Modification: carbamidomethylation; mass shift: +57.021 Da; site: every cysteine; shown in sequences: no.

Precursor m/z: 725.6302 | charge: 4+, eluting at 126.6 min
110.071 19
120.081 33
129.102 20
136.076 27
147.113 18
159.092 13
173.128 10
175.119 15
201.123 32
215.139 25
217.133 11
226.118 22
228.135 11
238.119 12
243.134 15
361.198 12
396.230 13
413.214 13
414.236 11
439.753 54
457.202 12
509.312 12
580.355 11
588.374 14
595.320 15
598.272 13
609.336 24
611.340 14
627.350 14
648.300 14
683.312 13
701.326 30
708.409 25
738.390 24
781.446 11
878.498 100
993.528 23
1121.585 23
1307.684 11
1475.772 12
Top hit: M[Oxidation]ITSAAGIISLLDEEEPQLKEFALHK
How sure: 50%
Not ruled out: QDRDLSRITLDAQDVLAHLVQM[Oxidation]AFK (confidence 5%)
Annotated peaks for the leading candidate: 147.113 = y1 +K, 648.300 = b7, 129.102 = y1-H2O, 110.071 = immonium H, 120.081 = immonium F

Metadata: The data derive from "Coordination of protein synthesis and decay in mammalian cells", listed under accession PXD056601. The specimen is from Mus musculus. The enzyme used for digestion was trypsin. Acquisition details: instrument Orbitrap Exploris 480, fragmentation HCD.